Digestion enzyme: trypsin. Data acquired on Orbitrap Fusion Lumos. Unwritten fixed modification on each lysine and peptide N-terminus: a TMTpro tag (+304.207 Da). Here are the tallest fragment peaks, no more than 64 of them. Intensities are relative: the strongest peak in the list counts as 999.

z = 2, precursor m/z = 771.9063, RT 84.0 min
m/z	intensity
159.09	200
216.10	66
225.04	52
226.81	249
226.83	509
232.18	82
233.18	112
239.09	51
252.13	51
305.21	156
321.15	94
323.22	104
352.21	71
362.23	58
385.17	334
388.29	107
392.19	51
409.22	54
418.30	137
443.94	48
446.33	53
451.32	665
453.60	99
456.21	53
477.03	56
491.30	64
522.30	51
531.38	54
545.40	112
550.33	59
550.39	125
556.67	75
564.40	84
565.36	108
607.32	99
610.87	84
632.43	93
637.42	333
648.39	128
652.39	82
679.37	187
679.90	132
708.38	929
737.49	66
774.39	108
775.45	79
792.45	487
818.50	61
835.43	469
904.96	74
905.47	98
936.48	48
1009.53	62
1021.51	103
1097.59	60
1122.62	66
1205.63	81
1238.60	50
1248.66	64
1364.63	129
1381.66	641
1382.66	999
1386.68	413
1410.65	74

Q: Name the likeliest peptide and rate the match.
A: GMNLDWLAYR, secure, 99%

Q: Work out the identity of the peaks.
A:
* 409.22 = y3
* 522.30 = y4
* 708.38 = y5
* 936.48 = y7
* 362.23 = b1
* 607.32 = b3
* 835.43 = b5
* 1021.51 = b6
* 1205.63 = b8
* 321.15 = y2-NH3
* 392.19 = y3-NH3
* 159.09 = W immonium
* 305.21 = intact tag

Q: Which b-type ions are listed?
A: b1, b3, b5, b6 and b8.

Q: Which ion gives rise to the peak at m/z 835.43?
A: The peak at m/z 835.43 belongs to b5, i.e. the first 5 residues (GMNLD), charge 1+.

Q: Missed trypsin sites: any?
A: None.

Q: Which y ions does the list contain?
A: y3, y4, y5 and y7.